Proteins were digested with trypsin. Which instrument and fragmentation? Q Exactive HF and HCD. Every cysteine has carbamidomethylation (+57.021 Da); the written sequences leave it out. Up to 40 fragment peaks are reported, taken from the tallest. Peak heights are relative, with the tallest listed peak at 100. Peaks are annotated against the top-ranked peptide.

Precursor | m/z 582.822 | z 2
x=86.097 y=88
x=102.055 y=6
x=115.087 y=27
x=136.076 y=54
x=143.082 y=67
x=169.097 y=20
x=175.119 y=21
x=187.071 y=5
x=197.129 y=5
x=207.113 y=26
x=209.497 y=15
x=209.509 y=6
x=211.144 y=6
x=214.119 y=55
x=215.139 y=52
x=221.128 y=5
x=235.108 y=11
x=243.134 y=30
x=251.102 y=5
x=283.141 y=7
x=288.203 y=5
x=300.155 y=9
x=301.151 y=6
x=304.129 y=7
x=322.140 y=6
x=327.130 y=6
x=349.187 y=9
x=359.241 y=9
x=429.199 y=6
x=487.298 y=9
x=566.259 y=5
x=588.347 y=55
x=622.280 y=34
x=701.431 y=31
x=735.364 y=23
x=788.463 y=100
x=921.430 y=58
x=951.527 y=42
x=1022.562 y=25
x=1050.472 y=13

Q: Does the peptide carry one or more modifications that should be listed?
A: No, nothing to report.

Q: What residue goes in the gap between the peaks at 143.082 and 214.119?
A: For a gap of 71.037, the match is alanine (A), with residue mass 71.037.

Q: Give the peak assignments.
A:
| m/z | ion |
|---|---|
| 86.097 | L/I immonium |
| 115.087 | a2 |
| 136.076 | Y immonium |
| 143.082 | b2 |
| 175.119 | y1 |
| 197.129 | IT-H2O internal |
| 207.113 | AY-CO internal |
| 214.119 | b3 |
| 215.139 | IT internal |
| 235.108 | AY internal |
| 251.102 | YS internal |
| 283.141 | TQA-H2O internal |
| 288.203 | y2 |
| 301.151 | TQA internal |
| 304.129 | AYS-H2O internal |
| 322.140 | AYS internal |
| 359.241 | y3 |
| 487.298 | y4 |
| 588.347 | y5 |
| 701.431 | y6 |
| 788.463 | y7 |
| 951.527 | y8 |
| 1022.562 | y9 |

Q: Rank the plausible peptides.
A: AAAYSITQALR (high, 99%)
Likely co-fragmented peptide: LEGELGQMMR (2+, m/z 582.28): b2 243.134, b3 300.155, b4 429.199, y5 622.280, y6 735.364, y8 921.430, y9 1050.472